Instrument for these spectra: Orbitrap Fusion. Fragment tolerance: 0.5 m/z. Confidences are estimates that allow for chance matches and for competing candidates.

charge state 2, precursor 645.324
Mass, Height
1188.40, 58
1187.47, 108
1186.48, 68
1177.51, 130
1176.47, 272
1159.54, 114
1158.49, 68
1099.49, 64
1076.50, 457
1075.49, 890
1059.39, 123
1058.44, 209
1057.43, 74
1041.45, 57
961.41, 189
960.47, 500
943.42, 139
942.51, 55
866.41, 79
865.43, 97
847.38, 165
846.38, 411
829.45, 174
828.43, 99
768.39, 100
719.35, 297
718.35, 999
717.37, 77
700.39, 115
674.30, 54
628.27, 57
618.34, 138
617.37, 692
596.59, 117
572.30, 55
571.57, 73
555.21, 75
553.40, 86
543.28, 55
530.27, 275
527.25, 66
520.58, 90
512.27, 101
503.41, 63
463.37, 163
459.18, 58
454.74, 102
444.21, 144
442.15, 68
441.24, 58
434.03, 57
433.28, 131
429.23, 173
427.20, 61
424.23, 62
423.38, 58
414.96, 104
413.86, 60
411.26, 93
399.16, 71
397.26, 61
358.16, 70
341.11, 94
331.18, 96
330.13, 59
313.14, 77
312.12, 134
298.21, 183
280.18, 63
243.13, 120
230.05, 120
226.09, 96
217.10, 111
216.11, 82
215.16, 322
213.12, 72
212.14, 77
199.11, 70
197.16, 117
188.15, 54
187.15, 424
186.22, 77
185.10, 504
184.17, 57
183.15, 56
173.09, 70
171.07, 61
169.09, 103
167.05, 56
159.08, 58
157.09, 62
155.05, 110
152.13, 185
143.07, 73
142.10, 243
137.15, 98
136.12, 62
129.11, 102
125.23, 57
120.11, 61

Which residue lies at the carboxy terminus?
Residue: arginine (R).

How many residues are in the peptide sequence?
11 residues in total.

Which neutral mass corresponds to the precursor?
In daltons, 1288.633, from (m/z − 1.00728) × 2.

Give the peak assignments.
y1 +R(+10) (185.10), y2 +I (298.21), y3 +M (429.23), y4 +T (530.27), y5 +S (617.37), y6 +T (718.35), y7 +Q (846.38), y8 +N (960.47), y9 +D (1075.49), y10 +T (1176.47), b2 +LT (215.16), b3 +D (330.13), b4 +N (444.21), b5 +Q (572.30), y1-18 (167.05), y2-18 (280.18), y3-18 (411.26), y4-18 (512.27), y6-18 (700.39), y7-18 (828.43), y8-18 (942.51), y8-17 (943.42), y9-18 (1057.43), y9-17 (1058.44), y10-18 (1158.49), y10-17 (1159.54), b2-18 (197.16), b3-18 (312.12), b4-17 (427.20), b5-17 (555.21), a2 (187.15), y5 13C (618.34), y6 13C (719.35), y7 13C (847.38), y8 13C (961.41), y9-17 13C (1059.39), y9 13C (1076.50), y10 13C (1177.51)

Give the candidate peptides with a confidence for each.
LTDNQTSTMIR(+10) - 99%

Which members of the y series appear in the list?
y1, y2, y3, y4, y5, y6, y7, y8, y9 and y10.

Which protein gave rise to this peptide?
Protein argonaute-2 (AGO2, Q9UKV8), residues 356 to 366.

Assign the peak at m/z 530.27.
It is y4 at m/z 530.27: the last 4 residues (TMIR), charge 1+.

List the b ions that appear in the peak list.
b2, b3, b4 and b5.